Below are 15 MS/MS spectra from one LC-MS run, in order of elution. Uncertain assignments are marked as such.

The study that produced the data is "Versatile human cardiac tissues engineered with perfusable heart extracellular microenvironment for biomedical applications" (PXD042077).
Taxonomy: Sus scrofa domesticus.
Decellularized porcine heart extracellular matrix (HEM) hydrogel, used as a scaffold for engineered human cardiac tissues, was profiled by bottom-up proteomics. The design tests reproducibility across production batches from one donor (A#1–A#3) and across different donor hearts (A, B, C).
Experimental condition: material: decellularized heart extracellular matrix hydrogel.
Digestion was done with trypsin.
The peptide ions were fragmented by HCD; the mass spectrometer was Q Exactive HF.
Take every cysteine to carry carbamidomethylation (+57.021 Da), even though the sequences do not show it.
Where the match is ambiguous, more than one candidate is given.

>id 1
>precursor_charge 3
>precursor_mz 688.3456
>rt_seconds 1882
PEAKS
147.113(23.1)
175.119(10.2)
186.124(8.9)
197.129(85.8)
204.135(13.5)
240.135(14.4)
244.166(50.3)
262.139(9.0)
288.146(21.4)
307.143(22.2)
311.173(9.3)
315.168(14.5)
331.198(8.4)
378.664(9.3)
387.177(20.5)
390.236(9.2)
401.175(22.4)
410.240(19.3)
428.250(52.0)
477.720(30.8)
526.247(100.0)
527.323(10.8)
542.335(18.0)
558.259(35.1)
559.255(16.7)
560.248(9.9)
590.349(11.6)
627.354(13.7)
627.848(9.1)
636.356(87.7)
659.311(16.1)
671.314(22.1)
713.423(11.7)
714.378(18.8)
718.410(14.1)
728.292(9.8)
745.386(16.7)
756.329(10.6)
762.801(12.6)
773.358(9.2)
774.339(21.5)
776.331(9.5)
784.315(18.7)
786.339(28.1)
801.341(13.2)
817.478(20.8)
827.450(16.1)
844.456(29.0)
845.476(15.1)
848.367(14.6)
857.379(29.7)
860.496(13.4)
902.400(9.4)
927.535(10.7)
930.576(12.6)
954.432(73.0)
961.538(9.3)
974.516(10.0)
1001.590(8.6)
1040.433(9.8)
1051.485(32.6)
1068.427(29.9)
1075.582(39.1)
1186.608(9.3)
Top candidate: GSRGDSVDQCALVQSIKDK (90%)
Intensity explained: 12%
Precursor neutral mass: 2062.015 Da
Assigned peaks: [(147.113, "y1 +K"), (262.139, "y2 +D"), (390.236, "y3 +K"), (590.349, "y5 +SI"), (718.410, "y6 +Q"), (817.478, "y7 +V"), (1001.590, "y9 +AL"), (560.248, "b6"), (659.311, "b7 +V"), (774.339, "b8 +D"), (902.400, "b9 +Q"), (756.329, "b8-H2O"), (378.664, "b8-H2O²⁺")]

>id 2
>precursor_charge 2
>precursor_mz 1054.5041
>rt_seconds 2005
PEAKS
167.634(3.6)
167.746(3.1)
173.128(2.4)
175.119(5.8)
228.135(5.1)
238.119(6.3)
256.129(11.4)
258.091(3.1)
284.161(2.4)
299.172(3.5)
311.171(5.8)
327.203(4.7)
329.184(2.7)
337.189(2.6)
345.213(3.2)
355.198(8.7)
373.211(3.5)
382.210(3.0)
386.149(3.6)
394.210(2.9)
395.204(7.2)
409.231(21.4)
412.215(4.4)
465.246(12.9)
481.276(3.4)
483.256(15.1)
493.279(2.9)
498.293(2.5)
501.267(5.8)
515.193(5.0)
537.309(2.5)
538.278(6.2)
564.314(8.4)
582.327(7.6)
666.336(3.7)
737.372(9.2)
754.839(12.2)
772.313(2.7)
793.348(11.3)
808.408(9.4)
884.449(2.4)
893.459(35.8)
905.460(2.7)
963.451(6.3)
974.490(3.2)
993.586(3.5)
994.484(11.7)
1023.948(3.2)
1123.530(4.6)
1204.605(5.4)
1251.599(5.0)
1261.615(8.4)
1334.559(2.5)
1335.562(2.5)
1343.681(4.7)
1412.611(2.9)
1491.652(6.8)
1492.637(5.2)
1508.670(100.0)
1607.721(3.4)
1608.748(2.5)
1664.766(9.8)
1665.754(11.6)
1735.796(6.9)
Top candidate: ATTVAGVPCQEWAAQEPHR (99%)
Intensity explained: 61%
Precursor neutral mass: 2106.994 Da
Assigned peaks: [(175.119, "y1 +R"), (409.231, "y3 +PH"), (538.278, "y4 +E"), (666.336, "y5 +Q"), (737.372, "y6 +A"), (808.408, "y7 +A"), (994.484, "y8 +W"), (1123.530, "y9 +E"), (1251.599, "y10 +Q"), (1508.670, "y12 +PC"), (754.839, "y12²⁺"), (1607.721, "y13 +V"), (1664.766, "y14 +G"), (1735.796, "y15 +A"), (373.211, "b4"), (501.267, "b6 +AG"), (1491.652, "y12-NH3"), (256.129, "b3-H2O"), (355.198, "b4-H2O"), (483.256, "b6-H2O"), (582.327, "b7-H2O"), (345.213, "a4"), (228.135, "VAG internal"), (258.091, "PC internal"), (327.203, "VAGV internal"), (329.184, "TVAG internal"), (386.149, "PCQ internal"), (515.193, "PCQE internal"), (772.313, "PCQEWA internal")]

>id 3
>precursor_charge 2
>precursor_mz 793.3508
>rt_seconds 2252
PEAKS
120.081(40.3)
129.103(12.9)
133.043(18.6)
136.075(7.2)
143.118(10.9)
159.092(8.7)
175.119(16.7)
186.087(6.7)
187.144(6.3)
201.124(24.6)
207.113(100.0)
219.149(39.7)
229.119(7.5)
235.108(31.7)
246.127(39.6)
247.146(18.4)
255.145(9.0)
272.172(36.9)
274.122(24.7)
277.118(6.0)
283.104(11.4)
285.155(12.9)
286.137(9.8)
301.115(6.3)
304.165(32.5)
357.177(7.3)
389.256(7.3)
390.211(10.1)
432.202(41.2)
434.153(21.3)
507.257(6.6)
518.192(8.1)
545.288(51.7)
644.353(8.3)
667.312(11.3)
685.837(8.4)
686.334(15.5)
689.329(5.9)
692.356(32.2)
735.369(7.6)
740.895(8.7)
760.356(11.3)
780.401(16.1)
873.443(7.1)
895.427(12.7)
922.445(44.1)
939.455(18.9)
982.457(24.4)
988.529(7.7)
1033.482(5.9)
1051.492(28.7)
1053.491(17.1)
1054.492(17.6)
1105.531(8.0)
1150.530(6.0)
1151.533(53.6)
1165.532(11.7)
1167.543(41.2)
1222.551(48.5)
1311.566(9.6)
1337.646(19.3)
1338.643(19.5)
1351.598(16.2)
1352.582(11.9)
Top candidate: SFEGNEETFLCPR (99%)
Intensity explained: 50%
Precursor neutral mass: 1584.687 Da
Assigned peaks: [(175.119, "y1 +R"), (272.172, "y2 +P"), (432.202, "y3 +C"), (545.288, "y4 +L"), (692.356, "y5 +F"), (922.445, "y7 +ET"), (1051.492, "y8 +E"), (1165.532, "y9 +N"), (1222.551, "y10 +G"), (1351.598, "y11 +E"), (235.108, "b2 +SF"), (255.145, "y2-NH3"), (1033.482, "y8-H2O"), (518.192, "b5-NH3"), (207.113, "a2"), (246.127, "LC-CO internal"), (274.122, "LC internal"), (277.118, "FE internal"), (283.104, "EGN-H2O internal"), (301.115, "EGN internal"), (120.081, "imm F"), (133.043, "imm C(cam)")]

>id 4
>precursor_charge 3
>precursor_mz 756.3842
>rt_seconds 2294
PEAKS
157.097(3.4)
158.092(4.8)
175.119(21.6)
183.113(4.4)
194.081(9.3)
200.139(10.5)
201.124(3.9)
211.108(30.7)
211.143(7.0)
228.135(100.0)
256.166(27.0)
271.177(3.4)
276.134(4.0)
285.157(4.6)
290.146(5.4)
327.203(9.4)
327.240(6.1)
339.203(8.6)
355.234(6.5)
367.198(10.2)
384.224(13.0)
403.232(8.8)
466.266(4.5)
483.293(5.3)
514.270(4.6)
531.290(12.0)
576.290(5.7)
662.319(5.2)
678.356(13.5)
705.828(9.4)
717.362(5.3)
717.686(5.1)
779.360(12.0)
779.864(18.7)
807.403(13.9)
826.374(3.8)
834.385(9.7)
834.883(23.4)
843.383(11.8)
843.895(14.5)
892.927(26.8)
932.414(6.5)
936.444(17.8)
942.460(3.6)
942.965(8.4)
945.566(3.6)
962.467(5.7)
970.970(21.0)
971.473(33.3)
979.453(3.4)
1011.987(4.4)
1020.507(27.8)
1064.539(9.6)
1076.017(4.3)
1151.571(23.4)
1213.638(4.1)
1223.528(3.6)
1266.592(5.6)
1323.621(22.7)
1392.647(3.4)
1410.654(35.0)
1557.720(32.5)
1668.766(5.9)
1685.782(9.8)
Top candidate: VQVGVVQFSGDSKEEFQLDR (99%)
Intensity explained: 85%
Precursor neutral mass: 2266.131 Da
Assigned peaks: [(175.119, "y1 +R"), (290.146, "y2 +D"), (403.232, "y3 +L"), (531.290, "y4 +Q"), (678.356, "y5 +F"), (807.403, "y6 +E"), (936.444, "y7 +E"), (1064.539, "y8 +K"), (1151.571, "y9 +S"), (576.290, "y9²⁺"), (1266.592, "y10 +D"), (1323.621, "y11 +G"), (662.319, "y11²⁺"), (1410.654, "y12 +S"), (705.828, "y12²⁺"), (1557.720, "y13 +F"), (779.360, "y13²⁺"), (1685.782, "y14 +Q"), (892.927, "y15²⁺ +V"), (942.460, "y16²⁺ +V"), (970.970, "y17²⁺ +G"), (1020.507, "y18²⁺ +V"), (228.135, "b2 +VQ"), (327.203, "b3 +V"), (384.224, "b4 +G"), (483.293, "b5 +V"), (158.092, "y1-NH3"), (1392.647, "y12-H2O"), (1668.766, "y14-NH3"), (834.385, "y14-H2O²⁺"), (834.883, "y14-NH3²⁺"), (962.467, "y17-NH3²⁺"), (1011.987, "y18-NH3²⁺"), (1076.017, "y19-NH3²⁺"), (211.108, "b2-NH3"), (367.198, "b4-NH3"), (466.266, "b5-NH3"), (200.139, "a2"), (157.097, "VG internal"), (256.166, "VGV internal"), (276.134, "QF internal"), (285.157, "QVG internal"), (355.234, "VGVV internal"), (779.864, "y13²⁺ M+1"), (971.473, "y17²⁺ M+1")]

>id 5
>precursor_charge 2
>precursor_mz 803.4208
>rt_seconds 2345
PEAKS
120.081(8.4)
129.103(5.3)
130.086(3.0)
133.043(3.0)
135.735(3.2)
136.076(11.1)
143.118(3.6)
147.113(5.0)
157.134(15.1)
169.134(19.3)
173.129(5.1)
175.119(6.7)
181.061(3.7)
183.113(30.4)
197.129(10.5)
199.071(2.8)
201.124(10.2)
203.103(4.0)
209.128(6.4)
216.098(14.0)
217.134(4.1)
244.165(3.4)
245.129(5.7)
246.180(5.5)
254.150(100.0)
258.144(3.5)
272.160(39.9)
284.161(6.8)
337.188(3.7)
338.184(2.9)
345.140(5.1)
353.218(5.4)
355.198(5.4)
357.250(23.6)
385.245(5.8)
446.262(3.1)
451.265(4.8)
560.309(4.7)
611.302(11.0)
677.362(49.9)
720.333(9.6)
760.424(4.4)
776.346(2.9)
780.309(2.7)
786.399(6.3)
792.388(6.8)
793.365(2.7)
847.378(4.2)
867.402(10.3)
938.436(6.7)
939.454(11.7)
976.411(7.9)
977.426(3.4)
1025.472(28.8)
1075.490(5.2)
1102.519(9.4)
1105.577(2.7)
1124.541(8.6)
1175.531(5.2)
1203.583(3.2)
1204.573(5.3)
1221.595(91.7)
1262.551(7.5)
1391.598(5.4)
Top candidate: LSAIPVSAFCNAEVK (99%)
Intensity explained: 66%
Precursor neutral mass: 1604.827 Da
Assigned peaks: [(147.113, "y1 +K"), (246.180, "y2 +V"), (446.262, "y4 +AE"), (560.309, "y5 +N"), (720.333, "y6 +C"), (867.402, "y7 +F"), (938.436, "y8 +A"), (1025.472, "y9 +S"), (1124.541, "y10 +V"), (1221.595, "y11 +P"), (611.302, "y11²⁺"), (201.124, "b2 +LS"), (272.160, "b3 +A"), (385.245, "b4 +I"), (129.103, "y1-H2O"), (130.086, "y1-NH3"), (1203.583, "y11-H2O"), (1204.573, "y11-NH3"), (183.113, "b2-H2O"), (254.150, "b3-H2O"), (173.129, "a2"), (244.165, "a3"), (357.250, "a4"), (169.134, "PV-CO internal"), (197.129, "PV internal"), (258.144, "VSA internal"), (284.161, "PVS internal"), (355.198, "PVSA internal"), (120.081, "imm F"), (133.043, "imm C(cam)")]
Likely interfering peptide: SQECYFDPELYR (2+), giving y1 175.119, b2 216.098, y2 338.184, b3 345.140, y3 451.265, y5 677.362, y6 792.388, y7 939.454, y8 1102.519, y9 1262.551, y10 1391.598

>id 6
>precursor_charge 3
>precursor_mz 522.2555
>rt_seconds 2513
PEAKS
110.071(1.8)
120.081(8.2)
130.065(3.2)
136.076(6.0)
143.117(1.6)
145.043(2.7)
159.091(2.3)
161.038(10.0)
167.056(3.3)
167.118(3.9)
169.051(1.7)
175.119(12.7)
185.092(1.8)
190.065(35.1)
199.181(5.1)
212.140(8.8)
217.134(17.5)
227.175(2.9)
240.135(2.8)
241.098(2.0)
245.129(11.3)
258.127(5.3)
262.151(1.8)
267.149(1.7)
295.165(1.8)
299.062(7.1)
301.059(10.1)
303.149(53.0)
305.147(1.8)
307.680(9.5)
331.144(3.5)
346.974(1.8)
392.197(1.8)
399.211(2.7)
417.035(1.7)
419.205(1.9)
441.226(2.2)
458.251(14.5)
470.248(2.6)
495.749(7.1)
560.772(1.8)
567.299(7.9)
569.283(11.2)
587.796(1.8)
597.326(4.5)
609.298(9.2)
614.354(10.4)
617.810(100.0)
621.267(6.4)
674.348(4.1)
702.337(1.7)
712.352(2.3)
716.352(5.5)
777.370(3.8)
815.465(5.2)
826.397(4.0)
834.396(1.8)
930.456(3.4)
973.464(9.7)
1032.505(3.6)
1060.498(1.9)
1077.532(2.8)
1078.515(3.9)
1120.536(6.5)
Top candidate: CGLTGHRAANSQHR (90%)
Intensity explained: 46%
Precursor neutral mass: 1563.745 Da
Assigned peaks: [(175.119, "y1 +R"), (712.352, "y6"), (392.197, "y7²⁺ +A"), (470.248, "y8²⁺ +R"), (617.810, "y11²⁺ +TGH"), (674.348, "y12²⁺ +L"), (331.144, "b3 +CGL"), (609.298, "y11-NH3²⁺"), (190.065, "a2"), (303.149, "a3"), (110.071, "imm H")]

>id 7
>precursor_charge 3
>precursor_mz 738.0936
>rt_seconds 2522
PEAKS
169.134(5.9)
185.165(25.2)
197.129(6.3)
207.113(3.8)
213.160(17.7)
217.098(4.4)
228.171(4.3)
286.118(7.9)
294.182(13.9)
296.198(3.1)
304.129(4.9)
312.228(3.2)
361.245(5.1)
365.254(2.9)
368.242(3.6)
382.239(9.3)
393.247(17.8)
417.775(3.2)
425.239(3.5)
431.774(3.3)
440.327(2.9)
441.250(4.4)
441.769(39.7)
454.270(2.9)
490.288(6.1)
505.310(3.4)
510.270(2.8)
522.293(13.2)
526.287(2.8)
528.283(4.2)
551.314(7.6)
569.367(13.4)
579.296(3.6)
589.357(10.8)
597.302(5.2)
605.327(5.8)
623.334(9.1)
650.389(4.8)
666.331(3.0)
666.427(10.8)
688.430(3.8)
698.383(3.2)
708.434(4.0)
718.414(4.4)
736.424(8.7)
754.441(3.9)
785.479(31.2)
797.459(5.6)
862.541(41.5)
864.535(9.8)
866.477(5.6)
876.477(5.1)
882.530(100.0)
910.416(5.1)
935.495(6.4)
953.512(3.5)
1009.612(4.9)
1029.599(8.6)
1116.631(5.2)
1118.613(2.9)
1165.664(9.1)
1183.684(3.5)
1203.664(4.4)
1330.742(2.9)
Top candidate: VIVKEPPVFSSFPPVVETLK (99%)
Intensity explained: 74%
Precursor neutral mass: 2211.259 Da
Assigned peaks: [(361.245, "y3 +TLK"), (490.288, "y4 +E"), (589.357, "y5 +V"), (688.430, "y6 +V"), (785.479, "y7 +P"), (393.247, "y7²⁺"), (882.530, "y8 +P"), (441.769, "y8²⁺"), (1029.599, "y9 +F"), (1116.631, "y10 +S"), (1203.664, "y11 +S"), (213.160, "b2 +VI"), (312.228, "b3 +V"), (440.327, "b4 +K"), (569.367, "b5 +E"), (382.239, "b7²⁺ +PP"), (862.541, "b8 +V"), (431.774, "b8²⁺"), (1009.612, "b9 +F"), (505.310, "b9²⁺"), (1183.684, "b11 +SS"), (1330.742, "b12 +F"), (1165.664, "b11-H2O"), (185.165, "a2"), (169.134, "PV-CO internal"), (197.129, "PV internal"), (228.171, "VK internal"), (294.182, "PPV internal"), (296.198, "PVV internal"), (425.239, "PVVE internal"), (441.250, "PPVF internal"), (454.270, "VKEP internal"), (522.293, "PPVVE internal"), (526.287, "PVVET internal"), (528.283, "PPVFS internal")]

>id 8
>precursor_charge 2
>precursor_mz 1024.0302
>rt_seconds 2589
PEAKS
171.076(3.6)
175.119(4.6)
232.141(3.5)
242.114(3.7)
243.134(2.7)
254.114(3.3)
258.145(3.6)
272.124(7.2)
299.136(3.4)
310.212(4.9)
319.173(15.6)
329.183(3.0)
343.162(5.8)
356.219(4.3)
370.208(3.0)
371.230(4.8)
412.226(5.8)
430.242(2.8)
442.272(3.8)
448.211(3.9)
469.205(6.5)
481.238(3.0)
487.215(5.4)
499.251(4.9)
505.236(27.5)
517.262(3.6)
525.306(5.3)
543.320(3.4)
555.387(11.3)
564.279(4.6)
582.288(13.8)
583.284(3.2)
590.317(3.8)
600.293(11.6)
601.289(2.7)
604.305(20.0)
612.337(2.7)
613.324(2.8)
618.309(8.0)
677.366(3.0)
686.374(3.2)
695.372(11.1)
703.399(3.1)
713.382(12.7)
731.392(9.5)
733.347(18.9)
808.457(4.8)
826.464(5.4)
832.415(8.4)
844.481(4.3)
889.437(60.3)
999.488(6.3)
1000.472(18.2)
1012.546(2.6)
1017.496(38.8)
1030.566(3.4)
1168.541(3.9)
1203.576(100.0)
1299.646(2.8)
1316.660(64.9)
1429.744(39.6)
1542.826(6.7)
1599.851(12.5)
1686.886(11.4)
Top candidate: TSTASGLLLWQGVEVGESGR (99%)
Intensity explained: 80%
Precursor neutral mass: 2046.046 Da
Assigned peaks: [(175.119, "y1 +R"), (232.141, "y2 +G"), (319.173, "y3 +S"), (505.236, "y5 +GE"), (604.305, "y6 +V"), (733.347, "y7 +E"), (832.415, "y8 +V"), (889.437, "y9 +G"), (1017.496, "y10 +Q"), (1203.576, "y11 +W"), (1316.660, "y12 +L"), (1429.744, "y13 +L"), (1686.886, "y16 +SGL"), (618.309, "b7"), (731.392, "b8 +L"), (844.481, "b9 +L"), (1030.566, "b10 +W"), (1542.826, "b15"), (1599.851, "b16 +G"), (999.488, "y10-H2O"), (1000.472, "y10-NH3"), (171.076, "b2-H2O"), (272.124, "b3-H2O"), (343.162, "b4-H2O"), (487.215, "b6-H2O"), (600.293, "b7-H2O"), (713.382, "b8-H2O"), (826.464, "b9-H2O"), (1012.546, "b10-H2O"), (590.317, "a7"), (703.399, "a8"), (258.145, "SGL internal"), (329.183, "ASGL internal"), (371.230, "SGLL internal")]

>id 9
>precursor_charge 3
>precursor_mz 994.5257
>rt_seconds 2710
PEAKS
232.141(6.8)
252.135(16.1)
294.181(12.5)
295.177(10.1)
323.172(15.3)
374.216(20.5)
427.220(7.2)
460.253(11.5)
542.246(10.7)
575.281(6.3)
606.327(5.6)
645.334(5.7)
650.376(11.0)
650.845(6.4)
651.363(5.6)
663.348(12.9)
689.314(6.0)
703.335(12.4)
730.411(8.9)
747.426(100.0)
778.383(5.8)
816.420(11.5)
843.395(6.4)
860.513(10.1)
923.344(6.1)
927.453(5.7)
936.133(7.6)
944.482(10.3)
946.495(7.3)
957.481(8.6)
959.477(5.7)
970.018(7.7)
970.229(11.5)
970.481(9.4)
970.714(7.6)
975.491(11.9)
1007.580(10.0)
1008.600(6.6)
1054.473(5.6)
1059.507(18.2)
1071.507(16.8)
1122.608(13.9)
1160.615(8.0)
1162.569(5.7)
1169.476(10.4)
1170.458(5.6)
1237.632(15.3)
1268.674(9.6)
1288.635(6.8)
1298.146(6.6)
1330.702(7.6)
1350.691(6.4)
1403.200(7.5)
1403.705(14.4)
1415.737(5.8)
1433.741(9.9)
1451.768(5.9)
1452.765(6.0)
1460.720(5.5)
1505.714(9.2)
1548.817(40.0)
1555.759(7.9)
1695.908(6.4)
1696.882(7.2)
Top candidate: GPPAPATAPAGSPLTFPTLDDFIPPHLQR (99%)
Intensity explained: 52%
Precursor neutral mass: 2980.555 Da
Assigned peaks: [(650.376, "y5"), (747.426, "y6 +P"), (374.216, "y6²⁺"), (860.513, "y7 +I"), (1007.580, "y8 +F"), (1122.608, "y9 +D"), (1237.632, "y10 +D"), (1451.768, "y12 +TL"), (1548.817, "y13 +P"), (252.135, "b3 +GPP"), (323.172, "b4 +A"), (663.348, "b8"), (975.491, "b12"), (1433.741, "b16"), (645.334, "b8-H2O"), (957.481, "b12-H2O"), (1268.674, "b15-H2O"), (1415.737, "b16-H2O"), (295.177, "a4"), (427.220, "PTLD internal"), (542.246, "PTLDD internal"), (689.314, "PTLDDF internal"), (1452.765, "y12 M+1")]

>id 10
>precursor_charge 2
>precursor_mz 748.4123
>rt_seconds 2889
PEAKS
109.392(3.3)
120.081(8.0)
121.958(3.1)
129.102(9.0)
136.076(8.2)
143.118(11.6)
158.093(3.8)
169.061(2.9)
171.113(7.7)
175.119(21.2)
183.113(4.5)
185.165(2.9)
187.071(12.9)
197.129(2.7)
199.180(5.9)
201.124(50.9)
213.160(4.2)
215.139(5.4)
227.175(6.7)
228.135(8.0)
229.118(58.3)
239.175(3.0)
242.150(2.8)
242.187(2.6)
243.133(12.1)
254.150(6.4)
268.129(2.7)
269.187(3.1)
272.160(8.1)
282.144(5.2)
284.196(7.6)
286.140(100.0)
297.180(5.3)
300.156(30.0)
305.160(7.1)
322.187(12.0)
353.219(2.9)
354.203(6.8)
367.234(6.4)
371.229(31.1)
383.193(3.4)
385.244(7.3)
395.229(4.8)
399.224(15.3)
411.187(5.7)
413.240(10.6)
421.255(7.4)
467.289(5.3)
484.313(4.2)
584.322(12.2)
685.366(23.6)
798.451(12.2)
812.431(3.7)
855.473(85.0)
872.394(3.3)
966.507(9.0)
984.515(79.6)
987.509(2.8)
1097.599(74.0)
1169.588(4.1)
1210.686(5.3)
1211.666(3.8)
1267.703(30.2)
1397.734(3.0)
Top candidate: VEGLLEGLTYVFR (99%)
Intensity explained: 87%
Precursor neutral mass: 1494.810 Da
Assigned peaks: [(175.119, "y1 +R"), (322.187, "y2 +F"), (421.255, "y3 +V"), (584.322, "y4 +Y"), (685.366, "y5 +T"), (798.451, "y6 +L"), (855.473, "y7 +G"), (984.515, "y8 +E"), (1097.599, "y9 +L"), (1210.686, "y10 +L"), (1267.703, "y11 +G"), (229.118, "b2 +VE"), (286.140, "b3 +G"), (399.224, "b4 +L"), (158.093, "y1-NH3"), (305.160, "y2-NH3"), (966.507, "y8-H2O"), (268.129, "b3-H2O"), (201.124, "a2"), (371.229, "a4"), (143.118, "GL-CO internal"), (169.061, "EG-H2O internal"), (171.113, "GL internal"), (187.071, "EG internal"), (197.129, "LT-H2O internal"), (199.180, "LL-CO internal"), (215.139, "LT internal"), (227.175, "LL internal"), (243.133, "LE internal"), (254.150, "GLT-H2O internal"), (272.160, "GLT internal"), (282.144, "EGL-H2O internal"), (284.196, "GLL internal"), (300.156, "EGL internal"), (413.240, "EGLL internal"), (120.081, "imm F"), (136.076, "imm Y")]

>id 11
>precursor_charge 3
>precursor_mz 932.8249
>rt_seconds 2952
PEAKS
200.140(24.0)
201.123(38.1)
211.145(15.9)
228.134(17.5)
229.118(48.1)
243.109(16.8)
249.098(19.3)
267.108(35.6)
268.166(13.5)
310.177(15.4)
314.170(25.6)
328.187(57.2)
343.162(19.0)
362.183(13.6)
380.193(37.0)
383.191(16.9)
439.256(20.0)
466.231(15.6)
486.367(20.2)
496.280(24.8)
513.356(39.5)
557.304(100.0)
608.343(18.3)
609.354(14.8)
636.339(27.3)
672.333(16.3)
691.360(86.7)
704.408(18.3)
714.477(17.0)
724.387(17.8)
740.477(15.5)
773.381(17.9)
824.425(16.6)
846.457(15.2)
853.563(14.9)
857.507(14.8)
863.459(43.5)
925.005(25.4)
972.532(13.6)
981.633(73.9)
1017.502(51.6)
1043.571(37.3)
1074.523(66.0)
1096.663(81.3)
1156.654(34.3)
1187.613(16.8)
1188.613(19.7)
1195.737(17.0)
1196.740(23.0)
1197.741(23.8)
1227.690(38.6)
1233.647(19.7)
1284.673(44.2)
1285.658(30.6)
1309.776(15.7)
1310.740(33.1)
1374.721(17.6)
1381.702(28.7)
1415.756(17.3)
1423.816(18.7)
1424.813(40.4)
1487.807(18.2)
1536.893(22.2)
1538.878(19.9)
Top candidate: QVPVGPDGLPLLDGGPPLGPFTDGPLDR (90%)
Intensity explained: 34%
Precursor neutral mass: 2795.453 Da
Assigned peaks: [(557.304, "y5"), (672.333, "y6 +D"), (773.381, "y7 +T"), (1017.502, "y9 +PF"), (1074.523, "y10 +G"), (1187.613, "y11 +L"), (1381.702, "y13 +PP"), (691.360, "y13²⁺"), (228.134, "b2 +QV"), (863.459, "b9"), (1415.756, "b15"), (200.140, "a2"), (268.166, "GLP internal"), (343.162, "LDGG internal"), (383.191, "PDGL internal"), (439.256, "PLLD internal"), (466.231, "PVGPD internal"), (496.280, "PLLDG internal"), (1188.613, "y11 M+1")]

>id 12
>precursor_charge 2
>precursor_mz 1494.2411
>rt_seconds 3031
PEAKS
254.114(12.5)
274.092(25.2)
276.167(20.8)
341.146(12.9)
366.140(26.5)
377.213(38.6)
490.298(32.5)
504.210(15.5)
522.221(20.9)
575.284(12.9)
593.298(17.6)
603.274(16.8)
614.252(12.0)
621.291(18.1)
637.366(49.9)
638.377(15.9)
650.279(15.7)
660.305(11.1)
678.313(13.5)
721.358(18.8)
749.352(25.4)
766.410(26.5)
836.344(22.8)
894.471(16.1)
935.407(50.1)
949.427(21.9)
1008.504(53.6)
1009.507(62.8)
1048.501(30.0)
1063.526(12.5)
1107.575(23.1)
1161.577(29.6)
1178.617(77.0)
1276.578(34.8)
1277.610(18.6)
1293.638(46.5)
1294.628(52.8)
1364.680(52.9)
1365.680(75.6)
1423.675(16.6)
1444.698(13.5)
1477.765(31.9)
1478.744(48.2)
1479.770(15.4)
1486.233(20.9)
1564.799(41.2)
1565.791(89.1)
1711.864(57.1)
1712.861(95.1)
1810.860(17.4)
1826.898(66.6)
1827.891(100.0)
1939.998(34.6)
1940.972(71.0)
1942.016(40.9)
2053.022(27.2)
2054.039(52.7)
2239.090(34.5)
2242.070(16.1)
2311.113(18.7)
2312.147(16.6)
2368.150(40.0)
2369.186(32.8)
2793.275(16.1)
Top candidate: VPSSSYGAGELLDFSLADAVNQEFLTTR (99%)
Intensity explained: 63%
Precursor neutral mass: 2986.468 Da
Assigned peaks: [(276.167, "y2 +TR"), (377.213, "y3 +T"), (490.298, "y4 +L"), (637.366, "y5 +F"), (766.410, "y6 +E"), (894.471, "y7 +Q"), (1008.504, "y8 +N"), (1107.575, "y9 +V"), (1178.617, "y10 +A"), (1293.638, "y11 +D"), (1364.680, "y12 +A"), (1477.765, "y13 +L"), (1564.799, "y14 +S"), (1711.864, "y15 +F"), (1826.898, "y16 +D"), (1939.998, "y17 +L"), (2053.022, "y18 +L"), (2239.090, "y20 +GE"), (1444.698, "y27²⁺"), (621.291, "b6"), (678.313, "b7 +G"), (749.352, "b8 +A"), (935.407, "b10 +GE"), (1048.501, "b11 +L"), (1161.577, "b12 +L"), (1423.675, "b14 +DF"), (603.274, "b6-H2O"), (660.305, "b7-H2O"), (522.221, "PSSSY internal"), (1009.507, "y8 M+1"), (1365.680, "y12 M+1"), (1712.861, "y15 M+1"), (1827.891, "y16 M+1"), (2054.039, "y18 M+1")]

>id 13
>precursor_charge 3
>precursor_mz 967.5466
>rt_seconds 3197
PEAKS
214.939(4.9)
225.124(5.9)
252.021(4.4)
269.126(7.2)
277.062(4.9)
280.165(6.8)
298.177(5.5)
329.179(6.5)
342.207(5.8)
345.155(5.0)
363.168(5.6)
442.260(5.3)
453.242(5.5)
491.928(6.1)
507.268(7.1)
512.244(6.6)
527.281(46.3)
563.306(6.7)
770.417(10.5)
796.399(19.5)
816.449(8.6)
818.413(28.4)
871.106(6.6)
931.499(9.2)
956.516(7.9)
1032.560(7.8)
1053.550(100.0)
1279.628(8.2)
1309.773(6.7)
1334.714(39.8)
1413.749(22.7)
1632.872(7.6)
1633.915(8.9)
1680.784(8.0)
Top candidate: IQNPVAFLSSVLPSLPAIPPTNAMGLPR (60%)
Precursor neutral mass: 2899.618 Da
Assigned peaks: [(956.516, "y9"), (1053.550, "y10 +P"), (527.281, "y10²⁺"), (1334.714, "y13 +PAI"), (816.449, "y16²⁺ +PSL"), (453.242, "b4"), (770.417, "b7 +VAF"), (225.124, "b2-NH3"), (280.165, "LPS-H2O internal"), (298.177, "LPS internal")]

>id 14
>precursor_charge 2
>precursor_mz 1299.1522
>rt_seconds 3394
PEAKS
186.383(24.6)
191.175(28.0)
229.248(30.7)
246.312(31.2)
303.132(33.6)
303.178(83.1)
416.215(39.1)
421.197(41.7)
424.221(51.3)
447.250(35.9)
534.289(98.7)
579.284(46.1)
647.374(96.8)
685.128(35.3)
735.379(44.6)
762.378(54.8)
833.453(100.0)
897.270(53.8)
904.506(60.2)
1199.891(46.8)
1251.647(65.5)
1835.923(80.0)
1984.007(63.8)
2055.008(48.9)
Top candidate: SSQLQAFLQDLDAFEAWLSTAQK (90%)
Intensity explained: 47%
Precursor neutral mass: 2596.290 Da
Assigned peaks: [(447.250, "y4"), (534.289, "y5 +S"), (647.374, "y6 +L"), (833.453, "y7 +W"), (1251.647, "y11"), (1835.923, "y16"), (303.132, "b3 +SSQ"), (416.215, "b4 +L"), (762.378, "b7 +QAF")]

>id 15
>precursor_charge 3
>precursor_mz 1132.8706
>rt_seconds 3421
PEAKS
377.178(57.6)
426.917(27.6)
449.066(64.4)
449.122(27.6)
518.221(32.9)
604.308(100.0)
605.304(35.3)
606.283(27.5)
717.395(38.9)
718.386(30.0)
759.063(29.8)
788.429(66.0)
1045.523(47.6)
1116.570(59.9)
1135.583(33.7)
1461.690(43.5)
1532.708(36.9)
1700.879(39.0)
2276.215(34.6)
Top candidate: ALDASNVYENIANFVNEADETAEQALNISDR (90%)
Intensity explained: 54%
Precursor neutral mass: 3395.590 Da
Assigned peaks: [(377.178, "y3 +SDR"), (604.308, "y5 +NI"), (717.395, "y6 +L"), (788.429, "y7 +A"), (1045.523, "y9 +EQ"), (1116.570, "y10 +A"), (1461.690, "y13 +DET"), (1532.708, "y14 +A")]